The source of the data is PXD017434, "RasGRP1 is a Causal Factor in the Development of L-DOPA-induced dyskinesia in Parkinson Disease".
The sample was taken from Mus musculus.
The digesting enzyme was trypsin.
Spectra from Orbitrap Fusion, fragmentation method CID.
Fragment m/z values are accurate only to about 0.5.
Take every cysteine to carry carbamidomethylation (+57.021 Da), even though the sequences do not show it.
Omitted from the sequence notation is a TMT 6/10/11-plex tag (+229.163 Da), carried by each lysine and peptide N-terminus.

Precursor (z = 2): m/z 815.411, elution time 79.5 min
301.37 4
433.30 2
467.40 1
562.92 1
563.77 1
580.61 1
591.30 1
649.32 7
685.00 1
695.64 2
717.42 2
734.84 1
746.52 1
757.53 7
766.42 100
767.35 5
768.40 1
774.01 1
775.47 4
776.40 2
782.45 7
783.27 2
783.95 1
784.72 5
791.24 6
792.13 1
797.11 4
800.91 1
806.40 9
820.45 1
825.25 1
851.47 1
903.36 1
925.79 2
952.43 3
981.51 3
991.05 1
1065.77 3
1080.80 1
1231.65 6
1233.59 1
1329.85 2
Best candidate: APS[Phospho]LTSDSEGK 99%
Calculated monoisotopic mass: 1628.8064 Da; Share of listed intensity explained: 66%; Backbone bonds with an ion: 4 of 10; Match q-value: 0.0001; Order not shown by the fragments: P2-S3, T5-D7, S8-K11
Interpreted peaks: 301.37 is b1 | 467.40 is b3-H3PO4 | 649.32 is y4 | 766.42 is parent-H3PO4++ | 806.40 is parent-H2O++ | 952.43 is y7 | 981.51 is b7 | 1065.77 is y8 | 1231.65 is y10-H3PO4 | 1329.85 is y10